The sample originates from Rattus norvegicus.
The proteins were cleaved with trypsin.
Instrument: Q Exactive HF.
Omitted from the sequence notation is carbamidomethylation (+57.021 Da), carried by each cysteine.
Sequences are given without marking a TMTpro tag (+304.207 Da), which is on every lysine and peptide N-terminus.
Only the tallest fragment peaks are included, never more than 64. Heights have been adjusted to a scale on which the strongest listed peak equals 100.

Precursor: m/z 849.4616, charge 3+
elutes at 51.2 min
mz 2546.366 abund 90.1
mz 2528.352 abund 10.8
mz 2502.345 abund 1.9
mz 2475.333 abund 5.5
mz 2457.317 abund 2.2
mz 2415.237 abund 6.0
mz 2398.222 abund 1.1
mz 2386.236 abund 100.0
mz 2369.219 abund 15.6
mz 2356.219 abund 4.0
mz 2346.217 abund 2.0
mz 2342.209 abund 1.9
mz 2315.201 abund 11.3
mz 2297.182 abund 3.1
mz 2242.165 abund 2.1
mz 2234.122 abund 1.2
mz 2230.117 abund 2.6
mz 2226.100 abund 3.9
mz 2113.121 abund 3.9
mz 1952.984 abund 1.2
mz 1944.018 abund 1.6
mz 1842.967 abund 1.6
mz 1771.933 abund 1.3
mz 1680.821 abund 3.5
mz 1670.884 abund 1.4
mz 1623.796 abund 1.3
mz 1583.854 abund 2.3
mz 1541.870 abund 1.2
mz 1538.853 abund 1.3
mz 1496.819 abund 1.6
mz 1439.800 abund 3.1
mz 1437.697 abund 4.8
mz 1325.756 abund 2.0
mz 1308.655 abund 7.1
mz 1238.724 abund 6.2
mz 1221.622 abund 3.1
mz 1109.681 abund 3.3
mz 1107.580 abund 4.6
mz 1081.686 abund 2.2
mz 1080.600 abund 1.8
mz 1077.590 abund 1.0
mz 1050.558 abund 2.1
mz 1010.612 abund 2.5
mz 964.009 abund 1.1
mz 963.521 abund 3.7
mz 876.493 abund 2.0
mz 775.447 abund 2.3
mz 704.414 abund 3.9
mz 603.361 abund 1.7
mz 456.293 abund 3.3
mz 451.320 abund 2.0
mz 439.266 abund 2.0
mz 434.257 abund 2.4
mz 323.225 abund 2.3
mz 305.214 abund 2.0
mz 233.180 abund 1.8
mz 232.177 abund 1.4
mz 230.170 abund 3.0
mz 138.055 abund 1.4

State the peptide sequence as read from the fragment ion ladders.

The uncharged mass of the precursor at m/z 849.4616 (3+) is 2545.363 Da.

From the C-terminus, the y series, with water plus one proton (19.018) as its origin:
y ion 456.293: +437.275 = a gap (residues unknown)
y ion 603.361: +147.068 = F
y ion 704.414: +101.053 = T
y ion 775.447: +71.033 = A
y ion 876.493: +101.046 = T
y ion 963.521: +87.028 = S
y ion 1050.558: +87.037 = S
y ion 1107.580: +57.022 = G
y ion 1221.622: +114.042 = N
y ion 1308.655: +87.033 = S
y ion 1437.697: +129.042 = E
y ion 1623.796: +186.099 = a gap that could be W, or S + V
y ion 1680.821: +57.025 = G
y ion 2113.121: +432.300 = K(+304.21)
From the last y ion to the whole peptide (MH+): 433.25 = E with the terminal +304.21

b series, N-terminal residue first, counted from a proton (1.007):
b1 434.257: +433.250 = E with the terminal +304.21
b ion 1010.612: +576.355 = a gap (residues unknown)
b ion 1109.681: +99.069 = V
b ion 1238.724: +129.043 = E
b ion 1325.756: +87.032 = S
b ion 1439.800: +114.044 = N
b ion 1496.819: +57.019 = G
b ion 1583.854: +87.035 = S
b ion 1670.884: +87.030 = S
b ion 1771.933: +101.049 = T
b ion 1842.967: +71.034 = A
b ion 1944.018: +101.051 = T
b ion 2457.317: +513.299 = a gap (residues unknown)
Step from the final b ion to the whole peptide (MH+ - H2O): 71.04 = A

Joining the ladders at b 1010.612 and y 1623.796: 87.03 = S
Joining the ladders at b 2457.317 and y 456.293: 366.23 = a gap (residues unknown)

From these steps alone: EKGSVESNGSSTATF<366.23>A.

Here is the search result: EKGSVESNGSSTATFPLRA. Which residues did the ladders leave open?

Gap 366.23 -> PLR (366.238)
Peptide mass: 2545.363 Da (calculated).

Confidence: 99%
Annotation: y4 456.293, y5 603.361, y6 704.414, y7 775.447, y8 876.493, y9 963.521, y10 1050.558, y11 1107.580, y12 1221.622, y13 1308.655, y14 1437.697, y16 1623.796, y17 1680.821, y18 2113.121, b1 434.257, b4 1010.612, b5 1109.681, b6 1238.724, b7 1325.756, b8 1439.800, b9 1496.819, b10 1583.854, b11 1670.884, b12 1771.933, b13 1842.967, b14 1944.018, b18 2457.317, y4-17 439.266, a5 1081.686, p 2546.366, intact tag 305.214